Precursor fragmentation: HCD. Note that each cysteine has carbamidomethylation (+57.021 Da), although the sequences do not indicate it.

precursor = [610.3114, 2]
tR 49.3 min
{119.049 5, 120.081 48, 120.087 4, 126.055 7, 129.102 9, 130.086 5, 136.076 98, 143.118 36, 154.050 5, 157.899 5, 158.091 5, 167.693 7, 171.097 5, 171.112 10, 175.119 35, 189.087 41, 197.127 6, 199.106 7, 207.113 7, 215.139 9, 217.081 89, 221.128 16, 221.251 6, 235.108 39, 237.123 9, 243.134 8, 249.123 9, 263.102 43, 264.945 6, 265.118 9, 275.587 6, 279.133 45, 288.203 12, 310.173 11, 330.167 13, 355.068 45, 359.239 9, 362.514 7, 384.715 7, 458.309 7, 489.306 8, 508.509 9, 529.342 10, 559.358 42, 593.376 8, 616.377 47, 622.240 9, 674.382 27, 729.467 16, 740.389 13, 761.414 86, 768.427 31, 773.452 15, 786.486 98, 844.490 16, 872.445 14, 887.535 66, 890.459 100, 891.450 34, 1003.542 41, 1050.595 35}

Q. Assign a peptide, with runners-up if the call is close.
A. SEIESDSLALR 0.99

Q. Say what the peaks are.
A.
m/z 158.091: y1-NH3
m/z 175.119: y1
m/z 189.087: a2
m/z 217.081: b2
m/z 288.203: y2
m/z 330.167: b3
m/z 359.239: y3
m/z 559.358: y5
m/z 674.382: y6
m/z 761.414: y7
m/z 872.445: y8-H2O
m/z 890.459: y8
m/z 1003.542: y9

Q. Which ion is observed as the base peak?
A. For m/z 890.459, the assignment is y8: the last 8 residues (ESDSLALR), charge 1+.

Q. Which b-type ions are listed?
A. b2 and b3.

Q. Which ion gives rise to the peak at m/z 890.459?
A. The ion y8 gives the peak at m/z 890.459; it corresponds to the last 8 residues (ESDSLALR), charge 1+.

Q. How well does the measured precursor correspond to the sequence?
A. Expected m/z 610.3119; deviation -0.8 ppm.